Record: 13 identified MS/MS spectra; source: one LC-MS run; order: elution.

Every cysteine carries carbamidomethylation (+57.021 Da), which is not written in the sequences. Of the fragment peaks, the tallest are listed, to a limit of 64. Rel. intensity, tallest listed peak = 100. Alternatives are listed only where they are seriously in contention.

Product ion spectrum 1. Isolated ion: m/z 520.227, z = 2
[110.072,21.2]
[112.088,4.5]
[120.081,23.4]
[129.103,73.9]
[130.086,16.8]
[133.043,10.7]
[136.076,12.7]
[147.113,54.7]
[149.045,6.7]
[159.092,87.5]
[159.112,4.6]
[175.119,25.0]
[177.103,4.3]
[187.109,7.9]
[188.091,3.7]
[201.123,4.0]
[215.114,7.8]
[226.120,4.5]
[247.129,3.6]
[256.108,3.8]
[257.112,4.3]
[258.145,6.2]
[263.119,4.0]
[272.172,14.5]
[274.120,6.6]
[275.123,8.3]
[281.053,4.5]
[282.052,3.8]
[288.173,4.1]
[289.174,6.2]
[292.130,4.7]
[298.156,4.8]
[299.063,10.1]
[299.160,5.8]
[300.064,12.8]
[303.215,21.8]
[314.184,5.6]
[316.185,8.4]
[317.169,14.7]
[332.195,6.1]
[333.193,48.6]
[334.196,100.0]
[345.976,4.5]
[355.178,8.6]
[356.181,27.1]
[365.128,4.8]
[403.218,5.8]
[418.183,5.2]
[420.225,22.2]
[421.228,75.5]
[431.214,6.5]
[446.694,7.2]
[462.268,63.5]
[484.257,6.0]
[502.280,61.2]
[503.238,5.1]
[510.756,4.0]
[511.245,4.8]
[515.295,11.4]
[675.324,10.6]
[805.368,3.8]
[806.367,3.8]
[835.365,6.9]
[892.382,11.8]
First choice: FGCCPDKR (0.90)
Calculated mass: 1038.4375 Da | Observed mass: 1038.439 Da
Fragment assignments:
| m/z | ion |
|---|---|
| 175.119 | y1 |
| 120.081 | imm. F |
| 303.215 | y2 |
| 892.382 | y7 |
| 515.295 | y4 |
| 133.043 | imm. C(cam) |
| 675.324 | y5 |
| 446.694 | y7 2+ |
| 835.365 | y6 |
| 418.183 | y6 2+ |
| 365.128 | b3 |
| 112.088 | imm. R-NH3 |
| 177.103 | a2 |

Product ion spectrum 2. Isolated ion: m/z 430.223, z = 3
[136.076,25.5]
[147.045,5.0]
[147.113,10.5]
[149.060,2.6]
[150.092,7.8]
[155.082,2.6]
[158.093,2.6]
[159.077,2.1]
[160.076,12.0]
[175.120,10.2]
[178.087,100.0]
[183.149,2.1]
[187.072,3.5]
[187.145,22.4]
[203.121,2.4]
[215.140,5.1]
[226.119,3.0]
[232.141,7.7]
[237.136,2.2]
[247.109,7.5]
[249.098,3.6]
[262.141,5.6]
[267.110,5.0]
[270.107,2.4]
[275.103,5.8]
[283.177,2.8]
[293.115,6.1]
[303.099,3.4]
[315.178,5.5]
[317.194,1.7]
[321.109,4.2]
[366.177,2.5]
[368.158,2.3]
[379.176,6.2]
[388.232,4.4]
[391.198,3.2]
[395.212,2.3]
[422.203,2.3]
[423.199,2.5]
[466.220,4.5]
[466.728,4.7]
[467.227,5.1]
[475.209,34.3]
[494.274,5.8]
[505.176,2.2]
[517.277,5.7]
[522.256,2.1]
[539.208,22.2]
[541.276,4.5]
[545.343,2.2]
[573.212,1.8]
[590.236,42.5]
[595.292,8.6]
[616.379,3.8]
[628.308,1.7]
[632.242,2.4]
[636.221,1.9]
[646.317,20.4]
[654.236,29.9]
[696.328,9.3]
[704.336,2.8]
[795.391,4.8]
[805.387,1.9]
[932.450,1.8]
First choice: VKEHVTEGFDK (0.90)
Calculated mass: 1287.6459 Da | Observed mass: 1287.647 Da
Fragment assignments:
| m/z | ion |
|---|---|
| 147.113 | y1 |
| 696.328 | y6 |
| 595.292 | y10 2+ |
| 494.274 | b4 |
| 262.141 | y2 |
| 467.227 | y8 2+ iso1 |
| 795.391 | y7 |
| 466.728 | y8 2+ |
| 391.198 | y3-H2O |
| 932.450 | y8 |

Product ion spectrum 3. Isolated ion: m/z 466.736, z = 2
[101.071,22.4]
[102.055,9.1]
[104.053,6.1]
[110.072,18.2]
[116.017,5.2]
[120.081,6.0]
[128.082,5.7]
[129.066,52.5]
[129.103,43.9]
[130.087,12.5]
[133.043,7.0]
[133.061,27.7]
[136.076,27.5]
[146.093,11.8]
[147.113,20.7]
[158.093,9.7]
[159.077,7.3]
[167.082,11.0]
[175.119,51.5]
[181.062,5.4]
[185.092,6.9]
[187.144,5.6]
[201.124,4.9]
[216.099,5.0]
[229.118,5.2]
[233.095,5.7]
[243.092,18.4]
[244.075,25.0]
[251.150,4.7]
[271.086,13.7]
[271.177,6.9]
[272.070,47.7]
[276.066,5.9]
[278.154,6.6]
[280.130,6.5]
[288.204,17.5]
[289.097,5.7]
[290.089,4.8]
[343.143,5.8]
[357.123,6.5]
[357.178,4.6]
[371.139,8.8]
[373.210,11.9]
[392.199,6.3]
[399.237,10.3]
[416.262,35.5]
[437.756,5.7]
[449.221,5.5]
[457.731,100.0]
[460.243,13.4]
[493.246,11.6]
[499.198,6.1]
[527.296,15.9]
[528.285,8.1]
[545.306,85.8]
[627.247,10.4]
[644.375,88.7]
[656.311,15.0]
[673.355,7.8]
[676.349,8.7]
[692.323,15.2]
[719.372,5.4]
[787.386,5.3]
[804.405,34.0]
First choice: QCVEQIR (0.99)
Calculated mass: 931.4546 Da | Observed mass: 931.457 Da
Fragment assignments:
| m/z | ion |
|---|---|
| 457.731 | precursor-H2O 2+ |
| 644.375 | y5 |
| 545.306 | y4 |
| 175.119 | y1 |
| 272.070 | b2-NH3 |
| 416.262 | y3 |
| 804.405 | y6 |
| 101.071 | a1 |
| 288.204 | y2 |
| 527.296 | y4-H2O |
| 271.086 | b2-H2O |
| 399.237 | y3-NH3 |
| 158.093 | y1-NH3 |
| 102.055 | imm. E |
| 371.139 | b3-NH3 |
| 528.285 | y4-NH3 |
| 133.043 | imm. C(cam) |
| 271.177 | y2-NH3 |
| 499.198 | b4-H2O |
| 289.097 | b2 |
| 787.386 | y6-NH3 |
| 229.118 | VE internal |
| 201.124 | VE-CO internal |
| 357.178 | VEQ internal |

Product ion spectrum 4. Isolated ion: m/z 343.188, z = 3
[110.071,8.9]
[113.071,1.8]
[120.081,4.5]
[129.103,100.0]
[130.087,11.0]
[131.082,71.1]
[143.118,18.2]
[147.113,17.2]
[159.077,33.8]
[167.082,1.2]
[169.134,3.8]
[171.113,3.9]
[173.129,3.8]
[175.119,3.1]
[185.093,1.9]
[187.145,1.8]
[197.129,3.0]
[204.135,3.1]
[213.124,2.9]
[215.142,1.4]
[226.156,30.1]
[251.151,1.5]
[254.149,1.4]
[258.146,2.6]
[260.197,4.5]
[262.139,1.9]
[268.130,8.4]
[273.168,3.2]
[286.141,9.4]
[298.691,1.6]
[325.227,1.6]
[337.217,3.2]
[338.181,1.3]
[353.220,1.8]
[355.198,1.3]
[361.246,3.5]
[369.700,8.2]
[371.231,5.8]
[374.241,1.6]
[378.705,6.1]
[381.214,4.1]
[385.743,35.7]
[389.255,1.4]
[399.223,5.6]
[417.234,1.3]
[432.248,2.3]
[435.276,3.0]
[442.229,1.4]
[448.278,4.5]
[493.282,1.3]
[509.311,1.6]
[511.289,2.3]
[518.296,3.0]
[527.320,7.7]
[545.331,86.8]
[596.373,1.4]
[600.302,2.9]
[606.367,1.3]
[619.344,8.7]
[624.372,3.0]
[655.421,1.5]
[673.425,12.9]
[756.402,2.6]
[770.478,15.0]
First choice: ASLHTEITR (0.98)
Calculated mass: 1026.5458 Da | Observed mass: 1026.542 Da
Fragment assignments:
| m/z | ion |
|---|---|
| 131.082 | a2 |
| 159.077 | b2 |
| 110.071 | imm. H |
| 619.344 | y5 |
| 369.700 | y6-H2O 2+ |
| 378.705 | y6 2+ |
| 175.119 | y1 |
| 518.296 | y4 |
| 756.402 | y6 |
| 389.255 | y3 |
| 254.149 | b3-H2O |
| 338.181 | SLH internal |

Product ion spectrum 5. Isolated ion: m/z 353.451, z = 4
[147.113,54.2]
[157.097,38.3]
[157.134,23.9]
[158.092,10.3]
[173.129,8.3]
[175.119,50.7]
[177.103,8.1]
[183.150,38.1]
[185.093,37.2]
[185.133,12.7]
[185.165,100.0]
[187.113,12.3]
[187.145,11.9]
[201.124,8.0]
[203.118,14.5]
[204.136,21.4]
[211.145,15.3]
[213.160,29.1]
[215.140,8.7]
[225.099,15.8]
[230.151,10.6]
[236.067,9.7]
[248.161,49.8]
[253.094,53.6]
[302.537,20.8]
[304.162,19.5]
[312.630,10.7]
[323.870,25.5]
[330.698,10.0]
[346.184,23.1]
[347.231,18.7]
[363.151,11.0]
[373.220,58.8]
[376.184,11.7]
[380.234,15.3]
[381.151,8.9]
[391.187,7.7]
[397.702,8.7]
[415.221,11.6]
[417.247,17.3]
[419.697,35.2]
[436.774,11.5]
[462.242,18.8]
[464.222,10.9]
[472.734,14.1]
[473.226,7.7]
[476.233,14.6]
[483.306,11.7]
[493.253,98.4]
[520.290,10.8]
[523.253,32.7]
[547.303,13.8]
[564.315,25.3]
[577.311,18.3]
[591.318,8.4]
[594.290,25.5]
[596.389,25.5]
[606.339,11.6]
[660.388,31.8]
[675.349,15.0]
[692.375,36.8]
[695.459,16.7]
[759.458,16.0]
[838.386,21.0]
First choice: LTHYHEGLLVTK (0.99)
Calculated mass: 1409.7667 Da | Observed mass: 1409.775 Da
Fragment assignments:
| m/z | ion |
|---|---|
| 147.113 | y1 |
| 248.161 | y2 |
| 419.697 | b7 2+ |
| 838.386 | b7 |
| 347.231 | y3 |
| 759.458 | y7 |
| 380.234 | y7 2+ |
| 476.233 | b8 2+ |
| 187.145 | a2 |
| 230.151 | y2-H2O |
| 215.140 | b2 |
| 391.187 | b6 2+ |

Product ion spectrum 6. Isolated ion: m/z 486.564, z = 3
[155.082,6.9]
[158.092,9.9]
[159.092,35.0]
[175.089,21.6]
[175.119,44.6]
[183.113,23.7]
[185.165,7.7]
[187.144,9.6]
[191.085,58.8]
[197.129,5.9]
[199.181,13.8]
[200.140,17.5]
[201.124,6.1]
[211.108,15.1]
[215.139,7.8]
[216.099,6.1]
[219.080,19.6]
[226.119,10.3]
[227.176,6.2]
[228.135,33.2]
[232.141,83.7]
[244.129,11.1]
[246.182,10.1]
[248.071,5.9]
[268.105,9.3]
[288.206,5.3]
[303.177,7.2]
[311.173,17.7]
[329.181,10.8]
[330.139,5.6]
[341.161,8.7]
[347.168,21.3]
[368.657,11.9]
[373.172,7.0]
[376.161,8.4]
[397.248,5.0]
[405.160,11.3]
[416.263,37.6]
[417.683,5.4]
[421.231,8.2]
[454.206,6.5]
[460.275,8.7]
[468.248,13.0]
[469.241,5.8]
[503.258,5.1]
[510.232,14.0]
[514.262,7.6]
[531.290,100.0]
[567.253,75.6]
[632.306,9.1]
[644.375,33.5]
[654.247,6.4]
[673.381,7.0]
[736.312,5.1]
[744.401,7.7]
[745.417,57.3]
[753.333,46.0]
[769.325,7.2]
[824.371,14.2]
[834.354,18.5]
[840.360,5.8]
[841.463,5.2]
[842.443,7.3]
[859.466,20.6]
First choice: SCDKYMNVDVVK (0.90)
Calculated mass: 1456.6690 Da | Observed mass: 1456.670 Da
Fragment assignments:
| m/z | ion |
|---|---|
| 246.182 | y2 |
| 460.275 | y4 |
| 673.381 | y6 |
| 654.247 | b5 |
| 248.071 | b2 |

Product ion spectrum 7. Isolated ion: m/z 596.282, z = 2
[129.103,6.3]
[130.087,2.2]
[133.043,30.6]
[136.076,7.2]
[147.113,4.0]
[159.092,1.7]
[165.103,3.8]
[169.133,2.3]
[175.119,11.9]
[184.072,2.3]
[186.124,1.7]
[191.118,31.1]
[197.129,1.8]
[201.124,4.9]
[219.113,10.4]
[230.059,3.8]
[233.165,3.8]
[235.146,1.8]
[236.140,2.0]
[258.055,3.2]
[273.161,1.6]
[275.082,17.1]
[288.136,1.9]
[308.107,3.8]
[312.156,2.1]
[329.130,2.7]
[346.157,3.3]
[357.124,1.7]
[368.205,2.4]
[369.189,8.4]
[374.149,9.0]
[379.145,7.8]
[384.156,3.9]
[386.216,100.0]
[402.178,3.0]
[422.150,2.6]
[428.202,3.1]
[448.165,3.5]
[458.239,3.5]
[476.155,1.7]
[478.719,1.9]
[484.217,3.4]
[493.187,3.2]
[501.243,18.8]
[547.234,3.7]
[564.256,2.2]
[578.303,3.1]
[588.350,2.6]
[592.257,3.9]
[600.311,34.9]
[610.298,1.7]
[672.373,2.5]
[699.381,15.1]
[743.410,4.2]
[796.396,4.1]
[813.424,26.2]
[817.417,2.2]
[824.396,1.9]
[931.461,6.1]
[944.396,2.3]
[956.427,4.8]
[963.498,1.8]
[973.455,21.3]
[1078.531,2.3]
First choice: AFCNVVDPNR (0.99)
Calculated mass: 1190.5502 Da | Observed mass: 1190.549 Da
Fragment assignments:
| m/z | ion |
|---|---|
| 386.216 | y3 |
| 600.311 | y5 |
| 191.118 | a2 |
| 133.043 | imm. C(cam) |
| 813.424 | y7 |
| 973.455 | y8 |
| 501.243 | y4 |
| 275.082 | CN internal |
| 699.381 | y6 |
| 175.119 | y1 |
| 219.113 | b2 |
| 374.149 | CNV internal |
| 369.189 | y3-NH3 |
| 379.145 | b3 |
| 956.427 | y8-NH3 |
| 796.396 | y7-NH3 |
| 592.257 | b5 |
| 308.107 | FC internal |
| 484.217 | y4-NH3 |
| 493.187 | b4 |
| 422.150 | FCN internal |
| 368.205 | y3-H2O |
| 312.156 | VDP internal |
| 478.719 | y8-NH3 2+ |
Apparently also in the isolation window: IFNNDAQITR/2 at m/z 596.31, with y5 588.350, y7 817.417, y8 931.461, y9 1078.531

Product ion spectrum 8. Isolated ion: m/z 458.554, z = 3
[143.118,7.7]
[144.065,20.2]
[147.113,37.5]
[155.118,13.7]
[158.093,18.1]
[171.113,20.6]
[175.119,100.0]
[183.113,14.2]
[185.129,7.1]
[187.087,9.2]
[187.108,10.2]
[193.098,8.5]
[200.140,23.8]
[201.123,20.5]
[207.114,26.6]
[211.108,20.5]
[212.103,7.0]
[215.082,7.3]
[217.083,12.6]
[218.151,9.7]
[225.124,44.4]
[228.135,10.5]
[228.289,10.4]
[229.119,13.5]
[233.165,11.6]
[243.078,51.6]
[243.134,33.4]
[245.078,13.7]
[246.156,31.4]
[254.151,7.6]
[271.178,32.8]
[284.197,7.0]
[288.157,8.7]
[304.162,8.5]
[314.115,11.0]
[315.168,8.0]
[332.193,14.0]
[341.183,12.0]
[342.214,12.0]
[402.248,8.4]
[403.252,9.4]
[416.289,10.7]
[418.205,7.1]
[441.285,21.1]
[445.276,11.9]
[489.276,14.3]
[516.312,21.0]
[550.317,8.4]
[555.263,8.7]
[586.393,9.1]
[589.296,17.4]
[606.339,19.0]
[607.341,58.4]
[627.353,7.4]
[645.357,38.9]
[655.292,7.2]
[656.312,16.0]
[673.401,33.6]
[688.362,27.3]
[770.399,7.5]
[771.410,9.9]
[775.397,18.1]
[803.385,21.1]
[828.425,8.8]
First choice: NIDEVFTHQDR (0.99)
Calculated mass: 1372.6371 Da | Observed mass: 1372.640 Da
Fragment assignments:
| m/z | ion |
|---|---|
| 175.119 | y1 |
| 200.140 | a2 |
| 803.385 | y6 |
| 211.108 | b2-NH3 |
| 158.093 | y1-NH3 |
| 656.312 | y5 |
| 228.135 | b2 |
| 555.263 | y4 |
| 315.168 | a3 |
| 418.205 | y3 |

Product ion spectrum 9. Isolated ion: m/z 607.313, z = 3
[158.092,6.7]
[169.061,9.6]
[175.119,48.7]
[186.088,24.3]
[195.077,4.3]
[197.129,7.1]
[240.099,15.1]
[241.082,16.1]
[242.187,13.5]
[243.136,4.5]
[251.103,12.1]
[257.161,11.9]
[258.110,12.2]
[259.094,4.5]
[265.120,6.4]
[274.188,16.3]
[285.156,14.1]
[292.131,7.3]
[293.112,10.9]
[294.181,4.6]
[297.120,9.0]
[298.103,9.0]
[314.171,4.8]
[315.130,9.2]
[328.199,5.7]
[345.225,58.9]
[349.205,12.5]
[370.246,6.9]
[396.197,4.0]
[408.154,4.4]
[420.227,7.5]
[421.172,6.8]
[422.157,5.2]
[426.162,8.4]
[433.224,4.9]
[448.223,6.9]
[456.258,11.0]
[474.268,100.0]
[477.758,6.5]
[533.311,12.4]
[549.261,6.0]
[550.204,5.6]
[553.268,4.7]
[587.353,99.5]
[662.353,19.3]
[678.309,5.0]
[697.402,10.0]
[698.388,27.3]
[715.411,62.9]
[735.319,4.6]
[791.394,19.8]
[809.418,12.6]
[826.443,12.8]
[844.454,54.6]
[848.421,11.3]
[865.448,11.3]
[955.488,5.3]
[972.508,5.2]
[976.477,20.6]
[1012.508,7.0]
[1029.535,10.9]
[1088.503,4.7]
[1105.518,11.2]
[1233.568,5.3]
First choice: LKGAYEEGQEQLEAVR (0.99)
Calculated mass: 1818.9112 Da | Observed mass: 1818.917 Da
Fragment assignments:
| m/z | ion |
|---|---|
| 474.268 | y4 |
| 587.353 | y5 |
| 715.411 | y6 |
| 345.225 | y3 |
| 844.454 | y7 |
| 175.119 | y1 |
| 698.388 | y6-NH3 |
| 186.088 | GQ internal |
| 976.477 | b9 |
| 791.394 | b7 |
| 662.353 | b6 |
| 274.188 | y2 |
| 241.082 | EE-H2O internal |
| 240.099 | QE-H2O internal |
| 242.187 | b2 |
| 826.443 | y7-H2O |
| 349.205 | y6-H2O 2+ |
| 533.311 | b5 |
| 258.110 | QE internal |
| 257.161 | y2-NH3 |
| 848.421 | b8 |
| 1105.518 | b10 |
| 456.258 | y4-H2O |
| 293.112 | YE internal |
| 1029.535 | y9 |
| 697.402 | y6-H2O |
| 315.130 | EGQ internal |
| 297.120 | EGQ-H2O internal |
| 420.227 | KGAY internal |
| 292.131 | GAY internal |
| 1012.508 | y9-NH3 |
| 370.246 | b4 |
| 421.172 | GAYE internal |
| 158.092 | y1-NH3 |
| 477.758 | y8-H2O 2+ |
| 265.120 | YE-CO internal |
| 328.199 | y3-NH3 |
| 955.488 | y8-NH3 |
| 1233.568 | b11 |
| 972.508 | y8 |
| 422.157 | YEE internal |
| 314.171 | LEA internal |
| 553.268 | b10 2+ |
| 294.181 | y5 2+ |
| 243.136 | LE internal |
| 259.094 | EE internal |
| 396.197 | b7 2+ |

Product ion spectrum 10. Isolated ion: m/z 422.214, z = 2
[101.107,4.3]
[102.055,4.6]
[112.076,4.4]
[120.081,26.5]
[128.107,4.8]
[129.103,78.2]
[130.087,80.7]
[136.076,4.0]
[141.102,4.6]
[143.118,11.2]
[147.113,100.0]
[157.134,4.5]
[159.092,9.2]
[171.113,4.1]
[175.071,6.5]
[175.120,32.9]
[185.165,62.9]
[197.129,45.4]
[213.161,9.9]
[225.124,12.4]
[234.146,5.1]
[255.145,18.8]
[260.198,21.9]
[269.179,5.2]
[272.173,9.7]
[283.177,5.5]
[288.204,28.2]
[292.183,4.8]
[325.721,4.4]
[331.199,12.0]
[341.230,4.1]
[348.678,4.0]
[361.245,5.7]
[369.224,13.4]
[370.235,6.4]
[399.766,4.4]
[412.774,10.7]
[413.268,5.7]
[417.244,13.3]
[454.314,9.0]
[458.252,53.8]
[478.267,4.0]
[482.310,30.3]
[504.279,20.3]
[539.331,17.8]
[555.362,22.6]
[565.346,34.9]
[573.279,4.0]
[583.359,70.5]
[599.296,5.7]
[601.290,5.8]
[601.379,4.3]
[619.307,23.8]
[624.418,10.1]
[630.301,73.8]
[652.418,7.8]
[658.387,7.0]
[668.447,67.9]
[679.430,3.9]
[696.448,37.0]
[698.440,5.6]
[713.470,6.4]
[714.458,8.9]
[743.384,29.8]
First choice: [Gln->pyro-Glu]-QLDSEIR (0.90)
Calculated mass: 842.4134 Da | Observed mass: 842.413 Da
Fragment assignments:
| m/z | ion |
|---|---|
| 197.129 | a2 |
| 175.120 | y1 |
| 288.204 | y2 |
| 619.307 | y5 |
| 504.279 | y4 |
| 417.244 | y3 |
| 225.124 | b2 |
| 102.055 | imm. E |

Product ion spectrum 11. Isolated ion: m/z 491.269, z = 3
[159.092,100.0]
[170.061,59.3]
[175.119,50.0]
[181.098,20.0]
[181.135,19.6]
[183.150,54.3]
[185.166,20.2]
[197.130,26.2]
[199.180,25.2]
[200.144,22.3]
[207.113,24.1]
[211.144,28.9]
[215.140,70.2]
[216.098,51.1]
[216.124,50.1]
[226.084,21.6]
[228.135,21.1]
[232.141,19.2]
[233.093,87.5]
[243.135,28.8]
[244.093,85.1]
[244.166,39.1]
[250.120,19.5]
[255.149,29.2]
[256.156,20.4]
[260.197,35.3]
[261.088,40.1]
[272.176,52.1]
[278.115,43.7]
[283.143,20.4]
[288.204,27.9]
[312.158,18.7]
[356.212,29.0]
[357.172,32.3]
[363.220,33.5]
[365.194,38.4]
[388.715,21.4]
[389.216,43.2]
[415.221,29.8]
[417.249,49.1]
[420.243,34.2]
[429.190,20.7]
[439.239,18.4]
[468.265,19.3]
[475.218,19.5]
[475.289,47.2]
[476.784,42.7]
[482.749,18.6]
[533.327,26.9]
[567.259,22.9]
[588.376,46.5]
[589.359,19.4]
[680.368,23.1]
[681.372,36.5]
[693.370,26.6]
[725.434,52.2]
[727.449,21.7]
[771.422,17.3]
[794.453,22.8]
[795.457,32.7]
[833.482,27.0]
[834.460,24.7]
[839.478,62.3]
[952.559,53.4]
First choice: YNEILNHLNTLK (0.99)
Calculated mass: 1470.7831 Da | Observed mass: 1470.785 Da
Fragment assignments:
| m/z | ion |
|---|---|
| 839.478 | y7 |
| 952.559 | y8 |
| 725.434 | y6 |
| 475.289 | y4 |
| 588.376 | y5 |
| 278.115 | b2 |
| 476.784 | y8 2+ |
| 261.088 | b2-NH3 |
| 365.194 | LNH internal |
| 260.197 | y2 |
| 420.243 | y7 2+ |
| 363.220 | y6 2+ |
| 533.327 | y9 2+ |
| 250.120 | a2 |

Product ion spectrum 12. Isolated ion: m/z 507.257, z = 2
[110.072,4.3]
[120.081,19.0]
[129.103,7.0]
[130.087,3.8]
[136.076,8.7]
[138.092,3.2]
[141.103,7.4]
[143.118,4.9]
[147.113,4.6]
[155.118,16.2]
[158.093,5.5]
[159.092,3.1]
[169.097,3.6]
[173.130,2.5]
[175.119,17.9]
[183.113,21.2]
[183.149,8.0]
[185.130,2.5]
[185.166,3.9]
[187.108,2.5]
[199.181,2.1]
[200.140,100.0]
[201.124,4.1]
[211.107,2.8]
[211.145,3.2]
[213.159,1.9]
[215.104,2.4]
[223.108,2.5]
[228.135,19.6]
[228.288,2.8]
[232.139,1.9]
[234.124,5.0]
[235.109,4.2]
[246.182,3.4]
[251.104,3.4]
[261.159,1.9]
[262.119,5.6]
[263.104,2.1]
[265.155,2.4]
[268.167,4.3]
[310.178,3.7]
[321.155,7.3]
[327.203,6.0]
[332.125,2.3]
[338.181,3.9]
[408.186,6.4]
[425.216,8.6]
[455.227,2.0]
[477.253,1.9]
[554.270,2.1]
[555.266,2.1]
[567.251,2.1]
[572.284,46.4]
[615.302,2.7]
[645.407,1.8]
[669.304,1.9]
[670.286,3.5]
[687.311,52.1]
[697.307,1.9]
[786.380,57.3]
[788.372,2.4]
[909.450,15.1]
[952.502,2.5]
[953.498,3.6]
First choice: NLVDFSYR (0.99)
Calculated mass: 1012.4978 Da | Observed mass: 1012.499 Da
Fragment assignments:
| m/z | ion |
|---|---|
| 200.140 | a2 |
| 786.380 | y6 |
| 687.311 | y5 |
| 572.284 | y4 |
| 228.135 | b2 |
| 120.081 | imm. F |
| 175.119 | y1 |
| 136.076 | imm. Y |
| 425.216 | y3 |
| 321.155 | y2-NH3 |
| 408.186 | y3-NH3 |
| 327.203 | b3 |
| 158.093 | y1-NH3 |
| 235.109 | FS internal |
| 185.166 | LV-CO internal |
| 338.181 | y2 |
| 310.178 | b3-NH3 |
| 670.286 | y5-NH3 |
| 251.104 | SY internal |
| 211.107 | b2-NH3 |
| 223.108 | SY-CO internal |
| 187.108 | VD-CO internal |
| 215.104 | VD internal |
| 554.270 | y4-H2O |
| 263.104 | DF internal |
| 669.304 | y5-H2O |
| 213.159 | LV internal |

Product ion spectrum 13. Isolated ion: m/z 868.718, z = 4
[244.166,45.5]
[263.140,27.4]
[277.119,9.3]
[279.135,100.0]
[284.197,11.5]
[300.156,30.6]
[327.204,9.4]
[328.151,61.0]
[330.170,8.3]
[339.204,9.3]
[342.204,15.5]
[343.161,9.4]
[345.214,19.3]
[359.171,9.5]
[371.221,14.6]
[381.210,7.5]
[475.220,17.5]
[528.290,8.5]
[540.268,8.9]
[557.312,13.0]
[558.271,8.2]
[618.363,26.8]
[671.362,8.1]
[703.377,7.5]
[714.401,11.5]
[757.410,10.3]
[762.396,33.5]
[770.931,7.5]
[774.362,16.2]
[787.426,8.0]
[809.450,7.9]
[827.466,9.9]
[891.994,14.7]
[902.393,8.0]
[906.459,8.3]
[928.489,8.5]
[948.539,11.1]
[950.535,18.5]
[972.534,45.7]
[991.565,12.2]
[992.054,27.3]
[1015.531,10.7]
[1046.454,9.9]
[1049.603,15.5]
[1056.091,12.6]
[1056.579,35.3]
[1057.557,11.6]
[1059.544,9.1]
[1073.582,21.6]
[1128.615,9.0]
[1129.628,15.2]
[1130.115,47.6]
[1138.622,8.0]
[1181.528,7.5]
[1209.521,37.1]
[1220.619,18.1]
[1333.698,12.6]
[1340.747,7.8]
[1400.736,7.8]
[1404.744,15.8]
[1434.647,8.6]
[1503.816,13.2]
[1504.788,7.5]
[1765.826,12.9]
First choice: DLISELKSELTGNLENVIVALM[Oxidation]TPLPHFYAK (0.99)
Calculated mass: 3470.8371 Da | Observed mass: 3470.843 Da
Fragment assignments:
| m/z | ion |
|---|---|
| 972.534 | y8 |
| 762.396 | y6 |
| 1073.582 | y9 |
| 1220.619 | y10 |
| 1404.744 | y12 |
| 342.204 | b3 |
| 1503.816 | y13 |
| 1333.698 | y11 |
| 284.197 | IVA internal |
| 1015.531 | b9 |
| 757.410 | b14 2+ |
| 327.204 | NVI internal |
| 343.161 | ENV internal |
| 1128.615 | b10 |
| 540.268 | b5-H2O |
| 528.290 | y4 |
| 928.489 | b17 2+ |
| 330.170 | ISE internal |
| 558.271 | b5 |
| 671.362 | b6 |
| 1400.736 | b13 |
| 1340.747 | y12-CH4SO |
| 381.210 | y3 |

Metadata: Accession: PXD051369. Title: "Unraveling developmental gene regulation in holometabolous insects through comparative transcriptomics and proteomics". The sample was prepared from Bombyx mori. Experimental condition: material: whole animal; time: pupa, day 3 post-pupation; stage: pupa. Peptides were generated by digestion with trypsin. MS/MS on Orbitrap Exploris 480, fragmentation by HCD.